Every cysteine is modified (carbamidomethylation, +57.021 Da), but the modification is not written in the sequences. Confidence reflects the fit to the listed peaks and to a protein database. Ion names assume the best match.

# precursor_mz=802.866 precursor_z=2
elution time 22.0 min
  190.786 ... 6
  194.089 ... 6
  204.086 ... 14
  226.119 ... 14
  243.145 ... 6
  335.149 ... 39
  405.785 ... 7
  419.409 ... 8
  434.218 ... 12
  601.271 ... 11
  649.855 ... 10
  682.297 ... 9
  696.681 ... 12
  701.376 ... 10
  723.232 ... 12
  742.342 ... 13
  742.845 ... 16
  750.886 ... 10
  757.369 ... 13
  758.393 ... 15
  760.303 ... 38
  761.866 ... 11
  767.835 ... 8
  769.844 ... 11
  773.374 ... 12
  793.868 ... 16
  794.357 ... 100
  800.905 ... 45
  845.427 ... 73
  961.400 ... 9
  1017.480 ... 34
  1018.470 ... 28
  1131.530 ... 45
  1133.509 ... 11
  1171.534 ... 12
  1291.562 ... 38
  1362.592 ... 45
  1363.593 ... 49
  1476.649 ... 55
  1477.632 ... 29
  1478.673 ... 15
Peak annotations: 335.149 y(2)+; 434.218 y(3)+; 701.376 y(6)+; 758.393 y(7)+; 845.427 y(8)+; 1017.480 y(10)+; 1131.530 y(11)+; 1291.562 y(12)+; 1362.592 y(13)+; 1476.649 y(14)+; 243.145 b(2)+; 760.303 b(7)+; 1171.534 b(12)+; 226.119 b(2)-NH3+; 793.868 p-H2O++; 794.357 p-NH3++; 1363.593 y(13)+ iso1
Likeliest peptide: KNACNGDSGGPLVCR (firm)
Chemical formula: C62H105N23O23S2; Backbone bonds with an ion: 10 of 14; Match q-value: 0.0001; Source protein: Kallikrein-7 (KLK7, P49862); Location: 198-212; Protein's organism: Homo sapiens

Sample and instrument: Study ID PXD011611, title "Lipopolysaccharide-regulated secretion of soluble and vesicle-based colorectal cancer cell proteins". The analysed material came from Homo sapiens. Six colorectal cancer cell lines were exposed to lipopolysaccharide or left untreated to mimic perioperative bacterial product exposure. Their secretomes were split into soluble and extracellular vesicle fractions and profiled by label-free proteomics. Sample conditions: health: colorectal cancer. Protein cleavage by trypsin. Acquisition: HCD on Q Exactive.